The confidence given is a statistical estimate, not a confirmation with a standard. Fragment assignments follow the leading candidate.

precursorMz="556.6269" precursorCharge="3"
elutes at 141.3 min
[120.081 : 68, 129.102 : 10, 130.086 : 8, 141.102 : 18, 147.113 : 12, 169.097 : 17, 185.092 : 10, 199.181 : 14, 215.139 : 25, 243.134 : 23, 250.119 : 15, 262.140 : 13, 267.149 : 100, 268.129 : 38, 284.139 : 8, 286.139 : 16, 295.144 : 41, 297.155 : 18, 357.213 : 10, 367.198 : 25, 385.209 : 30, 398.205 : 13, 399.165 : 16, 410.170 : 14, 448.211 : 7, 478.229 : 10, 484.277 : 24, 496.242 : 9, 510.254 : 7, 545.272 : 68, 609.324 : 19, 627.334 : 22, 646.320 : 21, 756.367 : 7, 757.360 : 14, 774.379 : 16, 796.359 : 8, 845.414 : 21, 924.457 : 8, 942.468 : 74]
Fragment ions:
ion	m/z
y(1)-H2O+	129.102
y(1)-NH3+	130.086
internal PA-CO	141.102
y(1)+	147.113
internal PA	169.097
internal PS	185.092
a(2)+	215.139
b(2)+	243.134
y(2)+	262.140
internal PST-H2O	268.129
internal PW	284.139
internal PST	286.139
internal PAQ	297.155
internal PSTV	385.209
internal PAQT	398.205
internal PWD	399.165
internal PSTVV	484.277
b(5)-H2O+	510.254
y(4)+	545.272
b(6)-H2O+	609.324
b(6)+	627.334
y(5)+	646.320
y(6)-H2O+	756.367
y(6)+	774.379
y(7)+	845.414
y(8)-H2O+	924.457
y(8)+	942.468
Rank 1: IEPSTVVPAQTPWDK
Est. probability: 99%
Other contenders: none
Mods: none | Formula: C76H118N18O24 | Theoretical neutral mass: 1666.8566 Da | Error: +1.3 ppm | Explained intensity: 63% | Species: Homo sapiens | Neutral mass: 1666.859 Da | Order not fixed by the main ion series: I1-E2, P3-V6, P12-W13

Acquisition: Taxonomy: Homo sapiens. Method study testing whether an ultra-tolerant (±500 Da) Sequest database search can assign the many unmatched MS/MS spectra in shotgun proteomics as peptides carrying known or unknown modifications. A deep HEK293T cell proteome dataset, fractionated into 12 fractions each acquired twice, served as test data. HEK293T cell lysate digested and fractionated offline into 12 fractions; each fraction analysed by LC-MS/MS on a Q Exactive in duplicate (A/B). Experimental condition: strain: HEK293T; material: cells; method: Q Exactive, data-dependent MS/MS. The digest was prepared with trypsin. Fragmentation type: HCD.